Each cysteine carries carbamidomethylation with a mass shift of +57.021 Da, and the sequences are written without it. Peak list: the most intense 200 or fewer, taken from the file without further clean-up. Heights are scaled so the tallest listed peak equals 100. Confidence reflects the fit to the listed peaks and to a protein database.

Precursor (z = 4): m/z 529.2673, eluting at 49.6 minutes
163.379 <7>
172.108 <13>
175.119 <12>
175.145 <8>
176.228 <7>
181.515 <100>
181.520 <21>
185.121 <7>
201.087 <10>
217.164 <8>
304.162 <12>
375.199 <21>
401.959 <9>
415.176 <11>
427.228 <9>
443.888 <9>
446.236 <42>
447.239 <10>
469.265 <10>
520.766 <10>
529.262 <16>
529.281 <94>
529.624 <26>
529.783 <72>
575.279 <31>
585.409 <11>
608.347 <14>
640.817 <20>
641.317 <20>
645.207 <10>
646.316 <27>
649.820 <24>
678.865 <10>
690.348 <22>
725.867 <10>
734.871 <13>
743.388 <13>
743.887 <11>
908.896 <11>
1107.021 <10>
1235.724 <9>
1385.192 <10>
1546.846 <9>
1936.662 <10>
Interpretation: QAAESAAEALRAEVAAEAAER
Certainty: 0.90
Formula: C86H144N28O34
Calculated monoisotopic mass: 2113.0400 Da
Precursor error: +0.1 ppm
Share of listed intensity explained: 38%
Protein match: Uncharacterized protein (CHLRE_18g749797v5, A0A2K3CNK3)
Taxon: Chlamydomonas reinhardtii
Precursor neutral mass: 2113.040 Da
Residues the ladder does not order: Q1-A7, A9-E13, V14-A15
Ions assigned:
m/z 172.108: a2
m/z 175.119: y1
m/z 201.087: int. AE
m/z 304.162: y2
m/z 375.199: y3
m/z 446.236: y4
m/z 447.239: y4 iso1
m/z 575.279: y5
m/z 640.817: b13-18^2
m/z 641.317: b13-18^2 iso1
m/z 646.316: y6
m/z 649.820: b13^2
m/z 678.865: y13^2
m/z 690.348: b14-18^2
m/z 725.867: b15-18^2
m/z 734.871: b15^2
m/z 743.388: y14^2
m/z 743.887: y14^2 iso1

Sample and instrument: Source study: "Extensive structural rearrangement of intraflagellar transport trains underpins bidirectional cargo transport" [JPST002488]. The sample was obtained from Chlamydomonas reinhardtii. The sample: strain: CC-4422 (dhc1b-3, mt+); genotype: dhc1b-3 temperature-sensitive dynein-2 heavy chain mutant; material: cilia; treatment: 34 °C for 10 hours, in situ DSSO cross-linking; medium: Tris-acetate-phosphate (TAP); extract: DSSO cross-linked peptides, size exclusion chromatography fraction; fraction: SEC C4. The peptides result from digestion with trypsin. Measurements were performed with Orbitrap Eclipse as the instrument.